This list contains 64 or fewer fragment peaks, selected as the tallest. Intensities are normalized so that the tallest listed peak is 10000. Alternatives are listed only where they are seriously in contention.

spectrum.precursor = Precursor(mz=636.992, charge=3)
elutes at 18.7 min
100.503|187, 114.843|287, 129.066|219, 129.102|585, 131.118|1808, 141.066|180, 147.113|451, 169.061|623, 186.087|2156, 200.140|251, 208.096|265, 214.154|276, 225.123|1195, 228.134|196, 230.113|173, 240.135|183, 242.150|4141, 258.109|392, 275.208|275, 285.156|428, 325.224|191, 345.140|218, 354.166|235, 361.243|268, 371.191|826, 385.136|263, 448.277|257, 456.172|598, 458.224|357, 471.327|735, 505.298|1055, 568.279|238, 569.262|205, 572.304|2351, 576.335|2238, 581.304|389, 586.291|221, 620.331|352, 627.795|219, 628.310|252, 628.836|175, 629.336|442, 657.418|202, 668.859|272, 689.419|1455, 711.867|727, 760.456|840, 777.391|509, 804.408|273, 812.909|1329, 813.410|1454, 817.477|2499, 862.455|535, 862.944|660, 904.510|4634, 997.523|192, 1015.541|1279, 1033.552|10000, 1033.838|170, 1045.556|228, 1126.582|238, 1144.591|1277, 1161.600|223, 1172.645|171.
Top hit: GQVAMSYDNGKTWPVKK
Confidence in the match: 0.99
Modified residues: none
Formula: C85H133N23O25S
Theoretical neutral mass: 1907.9564 Da
Matched intensity: 19%
Cleavages seen: 9 of 16
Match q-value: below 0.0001
Marked peaks:
m/z 129.102: y1-H2O
m/z 147.113: y1
m/z 169.061: b2-NH3
m/z 186.087: b2
m/z 275.208: y2
m/z 285.156: b3
m/z 471.327: y4
m/z 657.418: y5
m/z 711.867: y12²⁺
m/z 777.391: y13²⁺
m/z 804.408: y14-NH3²⁺
m/z 812.909: y14²⁺
m/z 813.410: y14²⁺ iso1
m/z 862.455: y15²⁺
m/z 1172.645: y10
Looks chimeric with: LQESGALAGSTLK, charge 2, m/z 637.85; its peaks: b2 242.150, y3 361.243, b3 371.191, y4 448.277, b4 458.224, y5 505.298, y6 576.335, y7 689.419, y8 760.456, y9 817.477, y10 904.510, y11 1033.552

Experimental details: The material is from Akkermansia muciniphila ATCC BAA-835. The sample: strain: MucT (ATCC BAA-835); material: cells; medium: basal medium; treatment: vehicle control; time: 21 h. The proteins underwent trypsin digestion. Instrument: Orbitrap Exploris 480 (fragmentation by HCD).